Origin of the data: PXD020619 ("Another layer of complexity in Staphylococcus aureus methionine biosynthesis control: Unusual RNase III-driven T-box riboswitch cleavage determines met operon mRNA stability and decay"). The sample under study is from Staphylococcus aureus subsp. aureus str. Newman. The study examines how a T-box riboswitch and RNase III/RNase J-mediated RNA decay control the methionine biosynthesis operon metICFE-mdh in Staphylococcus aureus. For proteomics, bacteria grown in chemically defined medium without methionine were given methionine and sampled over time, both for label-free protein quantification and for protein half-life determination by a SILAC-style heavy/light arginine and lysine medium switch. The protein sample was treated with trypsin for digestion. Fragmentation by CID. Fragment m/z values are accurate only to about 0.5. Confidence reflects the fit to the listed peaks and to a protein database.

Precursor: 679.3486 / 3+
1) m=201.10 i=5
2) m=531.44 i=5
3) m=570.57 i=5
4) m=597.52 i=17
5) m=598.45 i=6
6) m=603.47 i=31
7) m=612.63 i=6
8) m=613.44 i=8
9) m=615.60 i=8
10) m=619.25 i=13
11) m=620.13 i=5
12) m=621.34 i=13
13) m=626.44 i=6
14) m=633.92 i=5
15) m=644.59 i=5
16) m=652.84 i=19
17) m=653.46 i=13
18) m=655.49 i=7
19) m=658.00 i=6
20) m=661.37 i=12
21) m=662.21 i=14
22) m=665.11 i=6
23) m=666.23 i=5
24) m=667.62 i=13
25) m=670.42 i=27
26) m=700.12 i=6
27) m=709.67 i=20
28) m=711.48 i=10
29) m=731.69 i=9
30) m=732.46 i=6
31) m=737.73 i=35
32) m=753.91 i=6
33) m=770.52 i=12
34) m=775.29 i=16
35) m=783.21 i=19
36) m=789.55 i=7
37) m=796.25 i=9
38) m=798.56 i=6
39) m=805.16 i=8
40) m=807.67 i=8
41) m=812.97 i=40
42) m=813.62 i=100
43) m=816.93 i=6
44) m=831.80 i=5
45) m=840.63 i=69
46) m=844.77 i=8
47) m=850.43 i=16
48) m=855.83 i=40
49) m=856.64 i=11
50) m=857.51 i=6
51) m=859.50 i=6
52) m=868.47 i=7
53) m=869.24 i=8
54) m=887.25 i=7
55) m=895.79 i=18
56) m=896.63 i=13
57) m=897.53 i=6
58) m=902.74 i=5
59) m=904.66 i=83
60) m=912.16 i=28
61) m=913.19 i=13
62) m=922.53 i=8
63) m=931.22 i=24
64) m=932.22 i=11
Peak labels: 655.49 y7, 770.52 y8, 531.44 y10²⁺, 652.84 y12²⁺, 709.67 y13²⁺, 783.21 y14²⁺, 840.63 y15²⁺, 904.66 y16²⁺, 603.47 y16³⁺, 619.25 b5, 633.92 b10²⁺, 805.16 b14²⁺, 620.13 b5 iso1
Top hit: DIQDFINEKYN[Deamidated]GAVIPAK
Match confidence: confident
Mods: deamidation on N11
Theoretical neutral mass: 2035.0262 Da
Precursor error: -1.1 ppm
Bond coverage: 9 of 17
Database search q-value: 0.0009
Neutral mass: 2035.024 Da